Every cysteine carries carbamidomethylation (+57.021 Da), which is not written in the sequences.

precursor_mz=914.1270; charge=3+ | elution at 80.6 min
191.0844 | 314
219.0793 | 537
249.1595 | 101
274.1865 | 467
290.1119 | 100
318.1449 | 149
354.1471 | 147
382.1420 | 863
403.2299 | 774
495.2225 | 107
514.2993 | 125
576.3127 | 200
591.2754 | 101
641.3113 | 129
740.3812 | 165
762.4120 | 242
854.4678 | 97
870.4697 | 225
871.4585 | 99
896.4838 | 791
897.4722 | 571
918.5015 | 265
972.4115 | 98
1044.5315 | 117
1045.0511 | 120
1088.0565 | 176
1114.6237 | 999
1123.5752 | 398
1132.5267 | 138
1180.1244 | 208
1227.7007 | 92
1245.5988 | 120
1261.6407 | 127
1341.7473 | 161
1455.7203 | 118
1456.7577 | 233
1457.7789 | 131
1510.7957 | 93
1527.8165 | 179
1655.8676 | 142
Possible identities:
  M[+15.9949]AYIASGDFIQADNLPVGVSVWKDK (prob. 0.99)
Mods: oxidation on M1; Chemical formula: C124H190N30O38S; Precursor mass error: +0.5 ppm; Matched intensity: 55%; Backbone bonds with an ion: 14 of 24; Source protein: Bee-milk protein (100116091, A0A7M6UFA6); Organism: Nasonia vitripennis
Fragment matches:
576.3127	y4+
762.4120	y6+
918.5015	y8+
1114.6237	y10+
1227.7007	y11+
1341.7473	y12+
1527.8165	y14+
1655.8676	y15+
1044.5315	y19++
1088.0565	y20++
1123.5752	y21++
1180.1244	y22++
1261.6407	y23++
219.0793	b2+
382.1420	b3+
495.2225	b4+
972.4115	b9+
1510.7957	y14-NH3+
318.1449	b3-CH4SO+
191.0844	a2+
354.1471	a3+

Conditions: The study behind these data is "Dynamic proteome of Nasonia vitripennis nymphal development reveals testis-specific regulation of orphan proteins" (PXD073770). In terms of species, the sample is from Nasonia vitripennis. Proteolytic enzyme: trypsin. Instrument used: Q Exactive HF.